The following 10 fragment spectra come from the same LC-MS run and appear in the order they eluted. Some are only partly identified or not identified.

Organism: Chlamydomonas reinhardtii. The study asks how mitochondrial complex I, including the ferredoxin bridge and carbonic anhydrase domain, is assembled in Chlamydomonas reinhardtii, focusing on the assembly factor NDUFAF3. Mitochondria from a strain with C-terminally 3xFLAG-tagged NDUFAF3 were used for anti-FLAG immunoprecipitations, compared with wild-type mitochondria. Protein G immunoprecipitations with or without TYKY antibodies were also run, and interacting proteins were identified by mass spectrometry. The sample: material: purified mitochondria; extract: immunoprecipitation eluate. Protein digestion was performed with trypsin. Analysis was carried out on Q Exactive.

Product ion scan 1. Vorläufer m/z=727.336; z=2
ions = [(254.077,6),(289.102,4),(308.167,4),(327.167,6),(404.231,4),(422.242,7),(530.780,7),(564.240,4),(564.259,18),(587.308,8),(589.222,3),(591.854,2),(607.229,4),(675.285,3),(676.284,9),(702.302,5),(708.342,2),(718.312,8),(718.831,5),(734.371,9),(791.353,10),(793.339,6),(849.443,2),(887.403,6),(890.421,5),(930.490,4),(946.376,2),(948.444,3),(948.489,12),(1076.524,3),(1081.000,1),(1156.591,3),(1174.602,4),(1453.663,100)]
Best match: C(+57.02)HPQ(-17.03)TIAVC(+57.02)QTR
Probability correct: 60%
Next best: something unlisted, probability 40%
Annotation:
mz,ion
404.23,y3 +QTR
564.26,y4 +C(+57.02)
734.37,y6 +AV
948.49,y8 +TI
1156.59,y10 +PQ(-17.03)
607.23,b5
791.35,b7 +IA
890.42,b8 +V
930.49,y8-H2O
589.22,b5-H2O
702.30,b6-H2O
718.83,precursor-NH3 2+

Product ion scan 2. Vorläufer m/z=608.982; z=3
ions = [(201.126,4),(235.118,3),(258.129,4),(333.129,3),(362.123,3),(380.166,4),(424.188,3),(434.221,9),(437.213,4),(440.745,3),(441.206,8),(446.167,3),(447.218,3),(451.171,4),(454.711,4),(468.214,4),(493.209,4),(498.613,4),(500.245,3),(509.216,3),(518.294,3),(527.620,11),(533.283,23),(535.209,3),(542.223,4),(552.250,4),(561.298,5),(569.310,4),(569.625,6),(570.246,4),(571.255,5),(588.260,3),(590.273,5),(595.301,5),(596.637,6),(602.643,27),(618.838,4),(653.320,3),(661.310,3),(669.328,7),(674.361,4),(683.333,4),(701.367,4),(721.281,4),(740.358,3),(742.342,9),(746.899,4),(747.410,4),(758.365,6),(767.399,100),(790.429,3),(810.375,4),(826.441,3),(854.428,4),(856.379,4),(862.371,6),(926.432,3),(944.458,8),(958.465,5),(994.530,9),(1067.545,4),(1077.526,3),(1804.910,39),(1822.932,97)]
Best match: ENSKEVAANLPHVMQR at M+2
Probability correct: 99%
Next best: -
Annotation:
mz,ion
434.22,y3 +MQR
533.28,y4 +V
767.40,y6 +PH
440.75,y7 2+ +L
994.53,y8 +N
746.90,y13 2+
790.43,y14 2+ +S
588.26,b5
758.37,b7 +VA
653.32,y5-NH3
441.21,b4-H2O
570.25,b5-H2O
669.33,b6-H2O
740.36,b7-H2O
926.43,b9-NH3
602.64,precursor-NH3 3+
1822.93,precursor

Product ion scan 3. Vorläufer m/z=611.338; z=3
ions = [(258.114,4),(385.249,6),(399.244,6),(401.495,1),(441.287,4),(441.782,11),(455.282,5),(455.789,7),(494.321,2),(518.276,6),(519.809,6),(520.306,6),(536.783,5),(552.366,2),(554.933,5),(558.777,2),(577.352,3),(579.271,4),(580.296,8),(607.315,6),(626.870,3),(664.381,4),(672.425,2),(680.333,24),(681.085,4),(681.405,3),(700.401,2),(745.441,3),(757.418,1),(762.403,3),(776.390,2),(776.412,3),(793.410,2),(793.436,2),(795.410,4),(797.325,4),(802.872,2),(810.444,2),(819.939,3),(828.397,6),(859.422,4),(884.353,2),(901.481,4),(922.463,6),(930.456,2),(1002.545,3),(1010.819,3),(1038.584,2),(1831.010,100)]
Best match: KRVVSEPLELTQEFR at M+1
Probability correct: 85%
Next best: something unlisted, probability 15%
Annotation:
mz,ion
680.33,y5
793.41,y6 +L
922.46,y7 +E
518.28,y8 2+ +L
455.28,b8 2+
1038.58,b9 +E
519.81,b9 2+
626.87,b11 2+ +LT
776.39,y6-NH3
552.37,b5-H2O
681.41,b6-H2O
819.94,b14-H2O 2+
1831.01,precursor
520.31,b9 2+ isotope

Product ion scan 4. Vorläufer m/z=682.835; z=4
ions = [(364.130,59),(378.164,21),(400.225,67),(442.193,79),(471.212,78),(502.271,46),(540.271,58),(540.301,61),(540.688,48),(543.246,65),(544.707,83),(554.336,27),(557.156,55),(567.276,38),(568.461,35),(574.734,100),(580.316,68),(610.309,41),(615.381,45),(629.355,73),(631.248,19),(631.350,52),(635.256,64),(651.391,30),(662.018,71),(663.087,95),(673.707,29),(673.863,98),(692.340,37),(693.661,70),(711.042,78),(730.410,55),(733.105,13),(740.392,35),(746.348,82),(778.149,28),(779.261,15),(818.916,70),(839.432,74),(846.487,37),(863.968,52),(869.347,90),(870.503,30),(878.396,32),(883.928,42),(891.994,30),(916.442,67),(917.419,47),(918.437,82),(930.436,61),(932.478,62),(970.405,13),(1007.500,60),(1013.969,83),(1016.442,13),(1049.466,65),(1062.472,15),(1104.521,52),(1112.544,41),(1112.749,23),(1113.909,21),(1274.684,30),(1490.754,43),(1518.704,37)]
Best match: MKELLSMEEM(+15.99)N(+0.98)TKDTSLDQLLNK
Probability correct: 35%
Next best: MKELLSMEEM(+15.99)NTKDTSLDQLLNK at M+1, probability 10%; MKELLSM(+15.99)EEMN(+0.98)TKDTSLDQLLNK, probability 5%; something unlisted, probability 50%
Annotation for the first candidate:
mz,ion
615.38,y5
730.41,y6 +D
1274.68,y11
1490.75,y13 +N(+0.98)T
883.93,y15 2+ +EM(+15.99)
1013.97,y17 2+ +ME
502.27,b4

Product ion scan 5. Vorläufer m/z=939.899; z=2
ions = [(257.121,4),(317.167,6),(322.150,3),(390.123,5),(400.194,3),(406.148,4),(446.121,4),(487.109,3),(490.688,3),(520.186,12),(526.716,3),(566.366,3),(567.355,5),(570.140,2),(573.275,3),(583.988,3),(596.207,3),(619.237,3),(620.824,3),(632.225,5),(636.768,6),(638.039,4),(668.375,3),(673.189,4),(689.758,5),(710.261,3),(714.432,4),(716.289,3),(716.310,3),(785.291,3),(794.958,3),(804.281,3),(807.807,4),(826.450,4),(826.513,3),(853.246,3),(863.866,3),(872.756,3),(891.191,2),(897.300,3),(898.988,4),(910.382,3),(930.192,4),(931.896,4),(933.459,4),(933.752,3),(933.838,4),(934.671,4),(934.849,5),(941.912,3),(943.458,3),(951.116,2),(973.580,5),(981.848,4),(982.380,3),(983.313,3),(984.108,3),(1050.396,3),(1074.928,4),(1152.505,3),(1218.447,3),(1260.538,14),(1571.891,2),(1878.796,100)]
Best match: M(+15.99)Q(-17.03)FNVPIAGHGDC(+57.02)YDR
Probability correct: 30%
Next best: M(+15.99)QFN(-17.03)VPIAGHGDC(+57.02)YDR, probability 10%; something unlisted, probability 60%
The site of the modification is ambiguous.
Annotation for the first candidate:
mz,ion
785.29,y6
1050.40,y9 +AGH
1260.54,y11 +PI
406.15,b3 +M(+15.99)Q(-17.03)F
520.19,b4 +N
716.31,b6 +VP
596.21,y4-NH3
710.26,y5-H2O
1878.80,precursor

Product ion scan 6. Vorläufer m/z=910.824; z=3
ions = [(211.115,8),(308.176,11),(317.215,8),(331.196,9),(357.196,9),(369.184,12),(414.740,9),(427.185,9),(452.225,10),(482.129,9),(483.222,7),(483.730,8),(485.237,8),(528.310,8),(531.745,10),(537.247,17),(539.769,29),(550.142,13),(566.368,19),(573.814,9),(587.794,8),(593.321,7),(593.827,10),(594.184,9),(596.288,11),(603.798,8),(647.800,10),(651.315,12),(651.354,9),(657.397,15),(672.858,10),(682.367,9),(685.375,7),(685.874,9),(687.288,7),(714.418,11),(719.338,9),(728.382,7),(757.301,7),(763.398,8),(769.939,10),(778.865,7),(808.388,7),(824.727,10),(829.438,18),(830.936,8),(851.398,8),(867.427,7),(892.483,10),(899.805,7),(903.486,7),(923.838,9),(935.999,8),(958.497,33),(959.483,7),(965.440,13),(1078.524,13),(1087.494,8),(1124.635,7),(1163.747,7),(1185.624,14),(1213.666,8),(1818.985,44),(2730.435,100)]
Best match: GHLDNISNNLLIGAINIEN(+0.98)GKPN(+0.98)AVK
Probability correct: 99%
Next best: -
Annotation:
mz,ion
317.22,y3 +AVK
657.40,y6 +KPN(+0.98)
714.42,y7 +G
829.44,y8 +N(+0.98)
958.50,y9 +E
1185.62,y11 +NI
593.32,y11 2+
685.38,y13 2+ +AI
308.18,b3 +GHL
537.25,b5 +DN
369.18,b7 2+ +IS
851.40,b8 +N
965.44,b9 +N
483.22,b9 2+
1078.52,b10 +L
539.77,b10 2+
719.34,b7-H2O
587.79,b11-NH3 2+
672.86,b13-NH3 2+
593.83,y11 2+ isotope
685.87,y13 2+ isotope

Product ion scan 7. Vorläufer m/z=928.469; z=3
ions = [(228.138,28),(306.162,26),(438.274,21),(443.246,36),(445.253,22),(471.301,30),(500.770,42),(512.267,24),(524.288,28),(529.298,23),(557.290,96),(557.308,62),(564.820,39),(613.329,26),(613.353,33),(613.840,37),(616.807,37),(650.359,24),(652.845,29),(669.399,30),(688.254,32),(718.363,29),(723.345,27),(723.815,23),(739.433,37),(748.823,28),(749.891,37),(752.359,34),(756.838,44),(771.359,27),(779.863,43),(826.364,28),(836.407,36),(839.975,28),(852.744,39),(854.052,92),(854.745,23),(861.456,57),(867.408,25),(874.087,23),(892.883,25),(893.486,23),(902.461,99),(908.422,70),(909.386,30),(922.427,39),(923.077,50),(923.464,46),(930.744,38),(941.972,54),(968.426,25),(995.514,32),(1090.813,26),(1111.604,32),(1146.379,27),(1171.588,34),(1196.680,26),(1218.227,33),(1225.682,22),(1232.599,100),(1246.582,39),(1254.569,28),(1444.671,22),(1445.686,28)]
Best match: VTLENPTFPIINPDPNITDAVTN(+0.98)MR
Probability correct: 85%
Next best: something unlisted, probability 15%
Annotation:
mz,ion
306.16,y2 +MR
908.42,y8
1232.60,y11 +PNI
616.81,y11 2+
1444.67,y13 +PD
779.86,y14 2+ +N
836.41,y15 2+ +I
443.25,b4
557.29,b5 +N
902.46,b8 +PTF
1225.68,b11 +PII
771.36,y14-NH3 2+
529.30,a5
438.27,internal PIIN
471.30,internal FPII
669.40,internal PTFPII
1445.69,y13 isotope

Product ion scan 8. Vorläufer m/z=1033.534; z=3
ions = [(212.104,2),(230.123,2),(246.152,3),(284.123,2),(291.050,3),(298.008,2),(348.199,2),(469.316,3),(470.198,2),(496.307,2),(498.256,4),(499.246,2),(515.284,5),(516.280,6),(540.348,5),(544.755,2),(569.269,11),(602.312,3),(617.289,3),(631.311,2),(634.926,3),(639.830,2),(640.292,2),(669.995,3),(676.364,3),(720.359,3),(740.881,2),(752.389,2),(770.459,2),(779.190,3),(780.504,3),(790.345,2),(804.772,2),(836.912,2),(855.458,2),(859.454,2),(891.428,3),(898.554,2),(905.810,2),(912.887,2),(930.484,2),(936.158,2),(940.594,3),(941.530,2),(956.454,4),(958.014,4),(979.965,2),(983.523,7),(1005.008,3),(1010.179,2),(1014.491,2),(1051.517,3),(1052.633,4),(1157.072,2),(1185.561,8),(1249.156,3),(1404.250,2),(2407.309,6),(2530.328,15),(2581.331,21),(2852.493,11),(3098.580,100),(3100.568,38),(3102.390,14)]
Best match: APWDVPADYAVPVVDYTDAATILDAPPKK
Probability correct: 60%
Next best: something unlisted, probability 40%
Annotation:
mz,ion
469.32,y4
540.35,y5 +A
859.45,y16 2+
2530.33,y24
470.20,b4
569.27,b5 +V
1185.56,b11
3098.58,precursor

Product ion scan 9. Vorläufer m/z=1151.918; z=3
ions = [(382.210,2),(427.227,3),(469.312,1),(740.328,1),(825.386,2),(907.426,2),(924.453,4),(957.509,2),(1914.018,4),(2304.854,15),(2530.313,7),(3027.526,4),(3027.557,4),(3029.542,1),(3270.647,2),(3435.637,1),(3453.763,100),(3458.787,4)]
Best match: IAGNAPWDVPADYAVPVVDYTDAATILDAPPKK
Probability correct: 60%
Next best: something unlisted, probability 40%
Annotation:
mz,ion
469.31,y4
1914.02,y18
957.51,y18 2+
2530.31,y24
3027.53,y28
427.23,b5
825.39,b8 +PWD
924.45,b9 +V
907.43,b9-NH3
3453.76,precursor

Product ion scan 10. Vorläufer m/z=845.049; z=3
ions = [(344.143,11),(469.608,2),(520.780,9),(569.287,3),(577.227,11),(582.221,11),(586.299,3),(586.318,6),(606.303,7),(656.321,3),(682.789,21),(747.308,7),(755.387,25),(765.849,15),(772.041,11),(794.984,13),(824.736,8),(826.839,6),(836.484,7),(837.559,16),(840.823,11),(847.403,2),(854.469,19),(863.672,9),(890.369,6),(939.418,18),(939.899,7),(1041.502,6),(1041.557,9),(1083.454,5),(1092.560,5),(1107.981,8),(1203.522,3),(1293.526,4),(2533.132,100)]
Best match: YGN(+0.98)DDDRVDEIAEWVVSTFSSK
Probability correct: 75%
Next best: something unlisted, probability 25%
Annotation:
mz,ion
569.29,y5
656.32,y6 +S
755.39,y7 +V
854.47,y8 +V
520.78,y9 2+ +W
1293.53,b11
682.79,b12 2+ +A
747.31,b13 2+ +E
939.42,b16 2+ +WVV
582.22,b10-NH3 2+
2533.13,precursor